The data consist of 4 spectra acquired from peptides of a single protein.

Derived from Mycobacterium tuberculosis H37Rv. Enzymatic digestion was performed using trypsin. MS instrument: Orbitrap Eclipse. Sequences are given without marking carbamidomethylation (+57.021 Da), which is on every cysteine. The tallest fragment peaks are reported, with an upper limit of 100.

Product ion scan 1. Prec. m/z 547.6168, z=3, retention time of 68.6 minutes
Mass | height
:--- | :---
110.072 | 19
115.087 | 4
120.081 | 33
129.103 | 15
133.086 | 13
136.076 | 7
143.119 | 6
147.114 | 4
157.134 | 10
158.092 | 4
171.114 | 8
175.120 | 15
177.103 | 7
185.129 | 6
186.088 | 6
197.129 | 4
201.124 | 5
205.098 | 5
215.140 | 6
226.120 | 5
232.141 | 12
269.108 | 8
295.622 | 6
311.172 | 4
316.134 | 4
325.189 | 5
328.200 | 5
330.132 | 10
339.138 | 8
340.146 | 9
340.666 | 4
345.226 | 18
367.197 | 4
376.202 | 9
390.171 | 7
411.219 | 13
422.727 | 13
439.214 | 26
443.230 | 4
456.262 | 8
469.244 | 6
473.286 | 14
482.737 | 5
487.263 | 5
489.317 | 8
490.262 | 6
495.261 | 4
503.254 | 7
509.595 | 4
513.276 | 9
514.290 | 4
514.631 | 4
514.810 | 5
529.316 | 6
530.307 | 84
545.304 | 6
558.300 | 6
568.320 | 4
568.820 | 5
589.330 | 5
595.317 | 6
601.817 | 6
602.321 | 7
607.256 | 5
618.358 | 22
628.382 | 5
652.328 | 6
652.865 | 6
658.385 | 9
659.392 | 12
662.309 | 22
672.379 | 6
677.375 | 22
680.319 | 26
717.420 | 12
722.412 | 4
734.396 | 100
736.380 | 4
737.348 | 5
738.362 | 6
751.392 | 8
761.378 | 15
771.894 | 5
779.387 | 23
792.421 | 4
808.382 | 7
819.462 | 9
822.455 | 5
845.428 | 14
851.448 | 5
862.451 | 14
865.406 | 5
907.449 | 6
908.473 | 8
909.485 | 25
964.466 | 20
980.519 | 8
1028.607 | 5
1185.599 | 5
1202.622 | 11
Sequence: VAMHPGSVQGFGQLGR, 0.99
Ion assignments: [(175.120, "y1"), (232.141, "y2"), (345.226, "y3"), (473.286, "y4"), (530.307, "y5"), (677.375, "y6"), (734.396, "y7"), (862.451, "y8"), (1202.622, "y12"), (601.817, "y12++"), (171.114, "b2"), (439.214, "b4"), (680.319, "b7"), (340.666, "b7++"), (779.387, "b8"), (907.449, "b9"), (964.466, "b10"), (482.737, "b10++"), (158.092, "y1-NH3"), (328.200, "y3-NH3"), (456.262, "y4-NH3"), (513.276, "y5-NH3"), (845.428, "y8-NH3"), (1185.599, "y12-NH3"), (662.309, "b7-H2O"), (761.378, "b8-H2O"), (143.119, "a2"), (411.219, "a4"), (652.328, "a7"), (751.392, "a8"), (177.103, "internal GF-CO"), (186.088, "internal QG"), (205.098, "internal GF"), (269.108, "internal MH"), (340.146, "internal AMH"), (469.244, "internal PGSVQ"), (110.072, "immonium H"), (120.081, "immonium F"), (602.321, "y12++ isotope")]

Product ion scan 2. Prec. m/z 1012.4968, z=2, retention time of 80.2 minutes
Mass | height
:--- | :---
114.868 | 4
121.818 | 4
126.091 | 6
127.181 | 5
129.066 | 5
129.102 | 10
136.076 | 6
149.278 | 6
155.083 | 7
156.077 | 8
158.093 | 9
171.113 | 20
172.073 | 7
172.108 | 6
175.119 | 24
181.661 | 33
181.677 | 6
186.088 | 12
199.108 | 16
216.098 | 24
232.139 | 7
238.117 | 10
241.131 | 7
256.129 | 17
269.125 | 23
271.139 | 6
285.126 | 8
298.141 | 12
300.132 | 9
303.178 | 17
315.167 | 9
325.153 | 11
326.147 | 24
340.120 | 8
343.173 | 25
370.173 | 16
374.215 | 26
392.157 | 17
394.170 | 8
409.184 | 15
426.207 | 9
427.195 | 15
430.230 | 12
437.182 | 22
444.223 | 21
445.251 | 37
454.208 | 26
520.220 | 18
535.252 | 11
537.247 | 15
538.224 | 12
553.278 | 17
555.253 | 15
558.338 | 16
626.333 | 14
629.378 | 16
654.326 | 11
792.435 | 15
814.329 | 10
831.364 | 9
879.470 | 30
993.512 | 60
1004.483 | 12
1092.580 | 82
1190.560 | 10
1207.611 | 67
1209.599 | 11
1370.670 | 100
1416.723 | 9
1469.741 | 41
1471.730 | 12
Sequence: TPGNGQVYDVNSYALAAAGR, 0.99
Ion assignments: [(175.119, "y1"), (232.139, "y2"), (303.178, "y3"), (374.215, "y4"), (445.251, "y5"), (558.338, "y6"), (629.378, "y7"), (792.435, "y8"), (879.470, "y9"), (993.512, "y10"), (1092.580, "y11"), (1207.611, "y12"), (1370.670, "y13"), (1469.741, "y14"), (199.108, "b2"), (256.129, "b3"), (370.173, "b4"), (427.195, "b5"), (555.253, "b6"), (654.326, "b7"), (158.093, "y1-NH3"), (238.117, "b3-H2O"), (409.184, "b5-H2O"), (537.247, "b6-H2O"), (538.224, "b6-NH3"), (171.113, "a2"), (129.066, "internal AG"), (155.083, "internal PG"), (172.073, "internal GN"), (186.088, "internal GQ"), (269.125, "internal PGN"), (271.139, "internal AAAG"), (300.132, "internal NGQ"), (326.147, "internal PGNG"), (454.208, "internal PGNGQ"), (136.076, "immonium Y")]

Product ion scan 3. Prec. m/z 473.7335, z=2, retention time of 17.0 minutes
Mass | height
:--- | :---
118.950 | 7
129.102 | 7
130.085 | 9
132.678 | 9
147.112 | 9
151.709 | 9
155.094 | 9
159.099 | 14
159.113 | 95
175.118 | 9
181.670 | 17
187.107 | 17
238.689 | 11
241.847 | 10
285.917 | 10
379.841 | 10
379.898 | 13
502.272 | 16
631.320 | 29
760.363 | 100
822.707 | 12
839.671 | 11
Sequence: SVEEQQAR, 0.99
Ion assignments: [(175.118, "y1"), (502.272, "y4"), (631.320, "y5"), (760.363, "y6"), (187.107, "b2"), (159.113, "a2")]

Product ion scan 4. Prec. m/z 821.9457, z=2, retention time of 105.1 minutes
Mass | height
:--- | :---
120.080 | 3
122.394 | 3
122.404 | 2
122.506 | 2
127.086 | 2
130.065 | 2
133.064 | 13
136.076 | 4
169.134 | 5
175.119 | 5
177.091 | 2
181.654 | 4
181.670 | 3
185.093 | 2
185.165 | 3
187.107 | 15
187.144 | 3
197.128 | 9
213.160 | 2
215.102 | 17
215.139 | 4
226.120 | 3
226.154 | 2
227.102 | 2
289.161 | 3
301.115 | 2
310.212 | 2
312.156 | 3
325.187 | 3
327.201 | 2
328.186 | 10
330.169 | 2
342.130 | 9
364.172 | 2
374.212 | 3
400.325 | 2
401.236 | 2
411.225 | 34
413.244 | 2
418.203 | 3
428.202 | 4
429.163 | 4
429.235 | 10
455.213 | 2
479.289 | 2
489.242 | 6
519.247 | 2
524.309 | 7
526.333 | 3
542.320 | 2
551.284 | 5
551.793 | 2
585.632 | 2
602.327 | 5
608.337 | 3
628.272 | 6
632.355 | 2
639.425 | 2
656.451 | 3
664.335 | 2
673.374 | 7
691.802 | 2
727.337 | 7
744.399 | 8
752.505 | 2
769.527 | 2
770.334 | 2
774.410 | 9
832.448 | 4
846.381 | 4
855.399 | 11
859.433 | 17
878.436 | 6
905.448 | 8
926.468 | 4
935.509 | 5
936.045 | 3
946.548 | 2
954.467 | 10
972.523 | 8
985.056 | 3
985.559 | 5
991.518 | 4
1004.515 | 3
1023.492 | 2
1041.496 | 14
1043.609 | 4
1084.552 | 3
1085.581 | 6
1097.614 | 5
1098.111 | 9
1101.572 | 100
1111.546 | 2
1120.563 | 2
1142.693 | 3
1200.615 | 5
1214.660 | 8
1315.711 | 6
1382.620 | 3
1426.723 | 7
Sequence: DVLTLPVMGTIEAGAR, 0.99
Ion assignments: [(175.119, "y1"), (374.212, "y4"), (774.410, "y8"), (905.448, "y9"), (1004.515, "y10"), (1101.572, "y11"), (551.284, "y11++"), (1214.660, "y12"), (1315.711, "y13"), (215.102, "b2"), (328.186, "b3"), (429.235, "b4"), (542.320, "b5"), (1084.552, "y11-NH3"), (411.225, "b4-H2O"), (524.309, "b5-H2O"), (187.107, "a2"), (401.236, "a4"), (169.134, "internal PV-CO"), (185.165, "internal VL-CO"), (187.144, "internal LT-CO"), (197.128, "internal PV"), (213.160, "internal VL"), (215.139, "internal LT"), (310.212, "internal LPV")]

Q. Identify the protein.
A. Molybdopterin molybdenumtransferase 1 (moeA1, P9WJQ7).

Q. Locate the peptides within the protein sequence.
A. SVEEQQAR (3-10), DVLTLPVMGTIEAGAR (83-98), TPGNGQVYDVNSYALAAAGR (208-227), VAMHPGSVQGFGQLGR (289-304).

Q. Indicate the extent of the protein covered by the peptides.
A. 60/426 residues (14%).